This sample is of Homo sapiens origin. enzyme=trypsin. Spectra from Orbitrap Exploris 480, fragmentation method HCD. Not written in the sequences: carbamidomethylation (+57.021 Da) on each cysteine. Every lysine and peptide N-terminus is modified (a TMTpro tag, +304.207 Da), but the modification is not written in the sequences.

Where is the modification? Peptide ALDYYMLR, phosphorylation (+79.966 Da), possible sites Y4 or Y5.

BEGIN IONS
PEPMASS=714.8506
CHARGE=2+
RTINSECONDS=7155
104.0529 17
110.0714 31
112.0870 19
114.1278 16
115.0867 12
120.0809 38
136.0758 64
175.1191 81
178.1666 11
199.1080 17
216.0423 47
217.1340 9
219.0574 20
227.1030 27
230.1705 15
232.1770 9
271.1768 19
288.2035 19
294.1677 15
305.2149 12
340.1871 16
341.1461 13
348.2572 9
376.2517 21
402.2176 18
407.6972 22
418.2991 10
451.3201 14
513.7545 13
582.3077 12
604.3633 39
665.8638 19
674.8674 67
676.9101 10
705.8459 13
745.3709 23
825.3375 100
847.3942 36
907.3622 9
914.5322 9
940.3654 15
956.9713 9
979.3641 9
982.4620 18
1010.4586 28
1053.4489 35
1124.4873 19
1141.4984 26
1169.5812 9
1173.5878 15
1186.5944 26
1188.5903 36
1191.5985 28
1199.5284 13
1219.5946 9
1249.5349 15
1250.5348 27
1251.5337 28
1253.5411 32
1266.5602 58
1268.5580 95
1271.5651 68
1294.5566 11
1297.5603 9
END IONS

Y4 is the site: ALDY(ph)YMLR. The evidence from y4 at 582.3077 and b4 at 847.3942 fits Y4 and not Y5.

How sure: 0.99
Fragment assignments: 104.05 -> M immonium, 112.09 -> R-NH3 immonium, 136.08 -> Y immonium, 175.12 -> y1, 216.04 -> Y(ph) immonium, 271.18 -> y2-NH3, 288.20 -> y2, 305.21 -> intact tag, 348.26 -> a1, 376.25 -> b1, 402.22 -> y3-NH3, 582.31 -> y4, 604.36 -> b3, 665.86 -> prec-H3PO4(2+), 705.85 -> prec-H2O(2+), 825.34 -> y5, 847.39 -> b4, 940.37 -> y6, 982.46 -> a5, 1010.46 -> b5, 1053.45 -> y7, 1141.50 -> b6